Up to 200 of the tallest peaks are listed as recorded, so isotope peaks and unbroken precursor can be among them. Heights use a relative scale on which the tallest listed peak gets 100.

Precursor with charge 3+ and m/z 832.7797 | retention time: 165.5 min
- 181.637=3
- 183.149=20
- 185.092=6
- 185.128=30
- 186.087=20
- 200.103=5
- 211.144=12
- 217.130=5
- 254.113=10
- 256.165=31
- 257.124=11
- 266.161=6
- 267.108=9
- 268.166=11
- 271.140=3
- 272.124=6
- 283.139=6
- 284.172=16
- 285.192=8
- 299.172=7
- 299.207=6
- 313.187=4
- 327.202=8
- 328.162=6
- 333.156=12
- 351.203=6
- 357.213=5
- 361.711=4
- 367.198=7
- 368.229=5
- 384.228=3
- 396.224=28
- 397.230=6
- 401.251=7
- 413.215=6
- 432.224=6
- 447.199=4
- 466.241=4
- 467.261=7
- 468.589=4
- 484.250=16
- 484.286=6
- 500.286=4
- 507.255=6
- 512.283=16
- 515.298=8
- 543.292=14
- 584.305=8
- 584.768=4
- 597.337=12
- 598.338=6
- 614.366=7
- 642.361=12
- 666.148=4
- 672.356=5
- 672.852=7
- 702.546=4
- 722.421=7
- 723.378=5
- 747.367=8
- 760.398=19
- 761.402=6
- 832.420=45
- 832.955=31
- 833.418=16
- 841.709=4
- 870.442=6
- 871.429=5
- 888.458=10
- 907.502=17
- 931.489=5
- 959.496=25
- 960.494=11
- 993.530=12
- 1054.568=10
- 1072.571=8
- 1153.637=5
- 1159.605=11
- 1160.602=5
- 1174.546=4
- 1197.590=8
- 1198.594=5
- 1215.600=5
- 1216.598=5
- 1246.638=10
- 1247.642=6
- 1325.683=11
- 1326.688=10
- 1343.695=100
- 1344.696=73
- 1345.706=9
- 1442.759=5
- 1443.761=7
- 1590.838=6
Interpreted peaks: internal PI-CO at 183.149 | internal PS at 185.092 | b2 at 185.128 | internal GQ at 186.087 | internal AQ at 200.103 | internal PI at 211.144 | internal PSS-H2O at 254.113 | b3 at 256.165 | internal AGQ at 257.124 | y2-H2O at 266.161 | internal EH at 267.108 | internal PIG at 268.166 | internal AAAG at 271.140 | internal PSS at 272.124 | internal GQP at 283.139 | y2 at 284.172 | y5^2 at 299.172 | a4 at 299.207 | internal IAQ at 313.187 | b4 at 327.202 | internal AAGQ at 328.162 | internal GQF at 333.156 | b5 at 384.228 | internal GQPI at 396.224 | internal GQPI+i at 397.230 | y3 at 413.215 | internal GQFV at 432.224 | y4-H2O at 466.241 | y4 at 484.250 | a6 at 484.286 | b6 at 512.283 | internal PIGQF at 543.292 | internal PSSIAQ at 584.305 | y5 at 597.337 | y5+i at 598.338 | internal PIGQFV at 642.361 | y12^2 at 672.356 | y12^2+i at 672.852 | b8 at 722.421 | y6 at 760.398 | y6+i at 761.402 | y7-H2O at 870.442 | y7-NH3 at 871.429 | y7 at 888.458 | b10 at 907.502 | y8 at 959.496 | y8+i at 960.494 | b11 at 1054.568 | y9 at 1072.571 | b12 at 1153.637 | y10 at 1159.605 | y10+i at 1160.602 | y11 at 1246.638 | y11+i at 1247.642 | y12-H2O at 1325.683 | y12-H2O+i at 1326.688 | y12 at 1343.695 | y12+i at 1344.696 | y12+2i at 1345.706 | y13 at 1442.759 | y13+i at 1443.761
Proposed sequence: LAAAGQPIGQFVPSSIAQYIAEHK [secure, 99%]
Calculated mass: 2495.3173 Da; Mass error: +0.0 ppm; Explained intensity: 75%; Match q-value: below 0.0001; Neutral mass: 2495.317 Da; Residues whose order the peaks leave open: L1-A2, P7-I8, G9-Q10, H23-K24

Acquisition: The sample was sourced from Chlorobaculum tepidum TLS. Recorded for this sample: material: whole cell lysate; time: 40 hours post incubation. enzyme=trypsin. For these spectra the fragmentation method was HCD.